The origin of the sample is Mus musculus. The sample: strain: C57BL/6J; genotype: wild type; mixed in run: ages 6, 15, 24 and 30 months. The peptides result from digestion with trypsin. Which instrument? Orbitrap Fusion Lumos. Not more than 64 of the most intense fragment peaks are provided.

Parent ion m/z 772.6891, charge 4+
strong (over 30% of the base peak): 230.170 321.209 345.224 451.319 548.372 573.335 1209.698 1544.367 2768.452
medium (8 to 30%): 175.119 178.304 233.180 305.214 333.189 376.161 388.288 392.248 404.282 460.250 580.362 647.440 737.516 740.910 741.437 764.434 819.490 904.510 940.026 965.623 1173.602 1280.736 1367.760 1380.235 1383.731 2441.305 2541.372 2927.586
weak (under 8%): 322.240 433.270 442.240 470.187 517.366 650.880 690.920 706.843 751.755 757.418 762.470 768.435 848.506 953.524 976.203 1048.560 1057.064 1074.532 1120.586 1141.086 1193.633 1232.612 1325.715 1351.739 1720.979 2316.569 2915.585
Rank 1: (tmtpro)-K(tmtpro)LDEDASPNEEK(tmtpro)GDVPK(tmtpro) - secure
Chemical formula: C110[13C]28H227N25[15N]8O44
Calculated mass: 3086.7242 Da
Precursor error: +1.0 ppm
Matched intensity: 42%
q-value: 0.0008
Source protein: Kinesin light chain (Klc2, Q91YS4)
Taxon: Mus musculus
Peak assignments: 305.214 -> tag ion; 451.319 -> y1; 470.187 -> internal PNEE; 548.372 -> y2; 647.440 -> y3; 690.920 -> y7++; 737.516 -> b1; 762.470 -> y4; 768.435 -> parent-NH3++++; 819.490 -> y5; 904.510 -> y11++; 940.026 -> y12++; 965.623 -> b3; 1209.698 -> b5; 1280.736 -> b6; 1367.760 -> b7; 1544.367 -> parent++; 1720.979 -> y10; 2441.305 -> b14